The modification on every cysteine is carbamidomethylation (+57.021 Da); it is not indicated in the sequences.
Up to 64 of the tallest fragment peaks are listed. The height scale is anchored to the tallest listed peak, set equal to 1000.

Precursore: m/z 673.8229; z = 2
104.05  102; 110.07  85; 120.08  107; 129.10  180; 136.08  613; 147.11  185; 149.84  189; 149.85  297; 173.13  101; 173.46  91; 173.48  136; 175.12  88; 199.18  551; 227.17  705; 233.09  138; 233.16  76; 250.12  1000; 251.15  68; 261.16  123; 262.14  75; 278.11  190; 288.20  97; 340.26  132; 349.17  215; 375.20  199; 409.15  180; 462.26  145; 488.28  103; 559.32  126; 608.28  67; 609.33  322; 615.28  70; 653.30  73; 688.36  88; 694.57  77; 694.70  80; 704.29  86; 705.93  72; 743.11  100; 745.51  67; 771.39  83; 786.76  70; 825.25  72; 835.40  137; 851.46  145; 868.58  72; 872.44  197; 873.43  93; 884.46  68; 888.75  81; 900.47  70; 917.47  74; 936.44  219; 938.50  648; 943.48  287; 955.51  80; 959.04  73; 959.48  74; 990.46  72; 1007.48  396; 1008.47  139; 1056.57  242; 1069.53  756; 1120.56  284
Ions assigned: M immonium (104.05) | F immonium (120.08) | y1-H2O (129.10) | Y immonium (136.08) | y1 (147.11) | a2 (250.12) | y2 (262.14) | b2 (278.11) | y3 (349.17) | b3 (409.15) | y4 (462.26) | y9-NH3++ (608.28) | y5 (609.33) | y6 (851.46) | y7 (938.50) | y8 (1069.53)
Putative IDs:
  NYMSK[+114.0429]FLSDK (99%)
Modifications: a diglycine remnant of ubiquitin on K5; Elemental formula: C59H91N15O19S; Calculated mass: 1345.6336 Da; Intensity explained: 42%; Bond coverage: 8 of 9; Protein match: Cystathionine beta-synthase (Cbs, Q91WT9); Position in protein: 377-386; Precursor neutral mass: 1345.631 Da

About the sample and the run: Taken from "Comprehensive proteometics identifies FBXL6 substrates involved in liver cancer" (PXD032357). Organism: Mus musculus. Sample details: material: liver tissue; health: hepatocellular carcinoma. Proteolysis: trypsin. Instrument: Orbitrap Fusion (fragmentation by HCD).